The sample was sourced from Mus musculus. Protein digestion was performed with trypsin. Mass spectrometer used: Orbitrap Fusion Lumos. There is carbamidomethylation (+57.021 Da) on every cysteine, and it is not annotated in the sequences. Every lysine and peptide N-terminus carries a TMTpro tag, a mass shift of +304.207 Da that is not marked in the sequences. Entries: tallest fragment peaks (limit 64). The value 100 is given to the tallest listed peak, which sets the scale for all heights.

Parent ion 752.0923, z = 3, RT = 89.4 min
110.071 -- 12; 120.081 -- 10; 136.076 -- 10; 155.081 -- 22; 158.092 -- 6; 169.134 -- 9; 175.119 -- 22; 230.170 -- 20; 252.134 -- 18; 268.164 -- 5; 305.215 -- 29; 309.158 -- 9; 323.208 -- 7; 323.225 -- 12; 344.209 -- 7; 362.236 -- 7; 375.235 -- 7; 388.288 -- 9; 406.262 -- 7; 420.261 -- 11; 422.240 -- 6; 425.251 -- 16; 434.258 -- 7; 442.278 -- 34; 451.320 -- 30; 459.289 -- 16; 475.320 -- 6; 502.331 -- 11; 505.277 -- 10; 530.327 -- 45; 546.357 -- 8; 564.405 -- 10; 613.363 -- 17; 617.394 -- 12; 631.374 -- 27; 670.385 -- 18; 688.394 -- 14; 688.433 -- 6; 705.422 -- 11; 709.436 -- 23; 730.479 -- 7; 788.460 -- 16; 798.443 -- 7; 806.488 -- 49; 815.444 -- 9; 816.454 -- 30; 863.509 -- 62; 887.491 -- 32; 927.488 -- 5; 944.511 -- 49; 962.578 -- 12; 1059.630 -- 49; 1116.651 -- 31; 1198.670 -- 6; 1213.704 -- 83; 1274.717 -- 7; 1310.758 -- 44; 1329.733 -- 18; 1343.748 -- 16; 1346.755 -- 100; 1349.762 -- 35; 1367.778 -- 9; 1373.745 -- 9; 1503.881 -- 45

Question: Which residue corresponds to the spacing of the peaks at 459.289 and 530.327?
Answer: The gap comes to 71.038. The residue that fits is alanine (A), residue mass 71.037.

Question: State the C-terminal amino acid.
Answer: Arginine (R).

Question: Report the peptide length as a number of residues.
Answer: The peptide is 22 residues long.

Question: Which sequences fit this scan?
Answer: {"PGATGQAGPPGPVGPPGLPGLR": 0.95}

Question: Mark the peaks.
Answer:
internal GP 155.081
y1-NH3+ 158.092
y1+ 175.119
internal GPP 252.134
internal PGL 268.164
cleaved tag 305.215
internal GPPG 309.158
internal PGLPG 422.240
y4-NH3+ 425.251
y4+ 442.278
b2+ 459.289
a3+ 502.331
internal PPGPVG 505.277
b3+ 530.327
b4-H2O+ 613.363
b4+ 631.374
b5-H2O+ 670.385
b5+ 688.394
y7+ 709.436
a6+ 788.460
b6-H2O+ 798.443
y8+ 806.488
b6+ 816.454
y9+ 863.509
b7+ 887.491
b8-NH3+ 927.488
b8+ 944.511
y10+ 962.578
y11+ 1059.630
y12+ 1116.651
y13+ 1213.704
y14+ 1310.758
y15+ 1367.778
b13-H2O+ 1373.745

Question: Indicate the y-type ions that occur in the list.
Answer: y1, y4, y7, y8, y9, y10, y11, y12, y13, y14 and y15.

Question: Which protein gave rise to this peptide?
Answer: Collagen alpha-2(XI) chain (Col11a2, Q64739), residues 1380 to 1401.